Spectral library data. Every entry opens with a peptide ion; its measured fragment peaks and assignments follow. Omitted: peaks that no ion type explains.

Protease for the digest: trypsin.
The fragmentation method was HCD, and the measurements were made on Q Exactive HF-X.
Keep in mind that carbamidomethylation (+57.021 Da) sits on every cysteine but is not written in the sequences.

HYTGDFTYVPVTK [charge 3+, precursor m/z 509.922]
110.0715 (20) = imm(H); 120.0808 (84) = imm(F); 129.1024 (27) = y1-H2O+; 130.0862 (11) = y1-NH3+; 136.0755 (100) = imm(Y); 147.1123 (24) = y1+; 222.6458 (6) = y4++; 230.1497 (5) = y2-H2O+; 248.1608 (34) = y2+; 273.1345 (11) = a2+
298.1765 (10) = internal-PVT; 301.1295 (24) = b2+; 347.2317 (6) = y3+; 402.6672 (6) = b7-H2O++; 444.2802 (60) = y4+; 543.3522 (16) = y5+; 574.2198 (23) = b5+; 706.4086 (11) = y6+; 721.2858 (13) = b6+; 822.3396 (6) = b7+
Certainty: 99%